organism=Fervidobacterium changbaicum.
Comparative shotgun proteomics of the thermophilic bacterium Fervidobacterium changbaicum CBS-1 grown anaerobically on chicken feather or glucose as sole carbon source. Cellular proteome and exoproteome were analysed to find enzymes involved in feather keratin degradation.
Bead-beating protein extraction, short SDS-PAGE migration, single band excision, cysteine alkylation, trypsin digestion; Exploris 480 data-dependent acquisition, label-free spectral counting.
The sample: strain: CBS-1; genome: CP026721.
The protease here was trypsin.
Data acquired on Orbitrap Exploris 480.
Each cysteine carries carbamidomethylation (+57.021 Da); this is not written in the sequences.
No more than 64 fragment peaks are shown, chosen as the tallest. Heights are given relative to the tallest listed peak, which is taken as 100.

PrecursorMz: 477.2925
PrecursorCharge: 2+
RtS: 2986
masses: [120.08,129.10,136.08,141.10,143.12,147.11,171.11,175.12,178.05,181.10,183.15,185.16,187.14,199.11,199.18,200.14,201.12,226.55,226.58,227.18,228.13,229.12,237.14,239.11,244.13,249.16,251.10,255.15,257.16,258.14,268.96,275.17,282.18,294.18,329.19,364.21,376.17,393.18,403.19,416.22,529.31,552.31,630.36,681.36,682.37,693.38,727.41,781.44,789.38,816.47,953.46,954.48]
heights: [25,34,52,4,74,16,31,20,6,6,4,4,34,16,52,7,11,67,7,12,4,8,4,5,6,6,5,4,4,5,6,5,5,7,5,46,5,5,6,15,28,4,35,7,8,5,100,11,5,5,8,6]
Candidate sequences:
#1 ILPTLSGPR (possible, 50%)
#2 IIPTLSGPR (possible, 50%)
Mass alone cannot separate the I and L versions.
Measured neutral mass: 952.570 Da
Assignments (first sequence):
y1: 175.12
y3: 329.19
y4: 416.22
y5: 529.31
y6: 630.36
y7: 727.41
y7^2+: 364.21
b2: 227.18
y2-NH3: 255.15
a2: 199.18
LSG internal: 258.14